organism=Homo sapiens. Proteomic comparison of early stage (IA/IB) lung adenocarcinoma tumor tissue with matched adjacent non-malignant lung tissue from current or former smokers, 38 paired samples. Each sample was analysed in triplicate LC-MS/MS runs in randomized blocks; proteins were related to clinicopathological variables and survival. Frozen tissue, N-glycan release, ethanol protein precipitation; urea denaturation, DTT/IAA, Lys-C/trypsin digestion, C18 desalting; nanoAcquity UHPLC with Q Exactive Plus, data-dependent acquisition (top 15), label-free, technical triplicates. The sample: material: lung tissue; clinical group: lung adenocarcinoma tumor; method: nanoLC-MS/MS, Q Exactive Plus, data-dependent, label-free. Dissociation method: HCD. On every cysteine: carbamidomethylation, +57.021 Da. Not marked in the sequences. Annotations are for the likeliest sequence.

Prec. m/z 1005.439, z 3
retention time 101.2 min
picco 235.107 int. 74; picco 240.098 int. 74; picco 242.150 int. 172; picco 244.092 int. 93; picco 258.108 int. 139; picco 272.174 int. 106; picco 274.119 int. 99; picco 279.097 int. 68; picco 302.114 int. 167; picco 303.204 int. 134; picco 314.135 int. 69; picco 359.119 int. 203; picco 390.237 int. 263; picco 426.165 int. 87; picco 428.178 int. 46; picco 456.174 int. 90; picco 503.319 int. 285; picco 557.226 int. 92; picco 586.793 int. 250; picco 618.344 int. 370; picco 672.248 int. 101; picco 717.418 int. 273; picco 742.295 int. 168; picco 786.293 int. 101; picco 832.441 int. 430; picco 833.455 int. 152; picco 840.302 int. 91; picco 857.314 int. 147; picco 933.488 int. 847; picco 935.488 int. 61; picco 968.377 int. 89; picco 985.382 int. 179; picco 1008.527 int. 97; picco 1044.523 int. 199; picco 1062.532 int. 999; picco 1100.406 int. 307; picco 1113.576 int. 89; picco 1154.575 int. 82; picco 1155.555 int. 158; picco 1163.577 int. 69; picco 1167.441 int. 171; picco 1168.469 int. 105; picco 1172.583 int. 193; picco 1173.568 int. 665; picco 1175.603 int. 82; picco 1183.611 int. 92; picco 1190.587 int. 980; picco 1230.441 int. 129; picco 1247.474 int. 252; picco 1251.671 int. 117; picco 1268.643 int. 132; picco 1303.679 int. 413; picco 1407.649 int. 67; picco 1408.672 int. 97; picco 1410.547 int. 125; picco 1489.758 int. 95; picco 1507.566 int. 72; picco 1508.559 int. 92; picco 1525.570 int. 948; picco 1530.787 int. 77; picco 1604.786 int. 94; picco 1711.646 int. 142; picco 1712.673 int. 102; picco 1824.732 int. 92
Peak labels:
y3	303.204
y4	390.237
y5	503.319
y6	618.344
y7	717.418
y8	832.441
y9	933.488
y10	1062.532
y11	1190.587
y12	1303.679
y13	1489.758
y14	1604.786
b3	244.092
b4	359.119
b5	456.174
b6	557.226
b7	672.248
b8	786.293
b9	857.314
b10	985.382
b11	1100.406
b12	1247.474
b13	1410.547
b14	1525.570
b15	1711.646
b16	1824.732
y10-18	1044.523
y11-18	1172.583
y11-17	1173.568
y11-18(2+)	586.793
b9-17	840.302
b10-17	968.377
b12-17	1230.441
b14-18	1507.566
b14-17	1508.559
a5	428.178
internal-QE-18	240.098
internal-LQ	242.150
internal-QE	258.108
internal-DW-28	274.119
internal-YD	279.097
internal-DW	302.114
internal-DPT	314.135
internal-DFY	426.165
Suggested sequence: GEGDPTDNAQDFYDWLQETDVDLSGVK
Conf.: 99%
Other contenders: -
Modified residues: none | Chemical formula: C130H188N32O51 | Cleavages seen: 22 of 26 | Protein match: NADPH--cytochrome P450 reductase (POR, P16435) | Protein positions: 141-167 | Species: Homo sapiens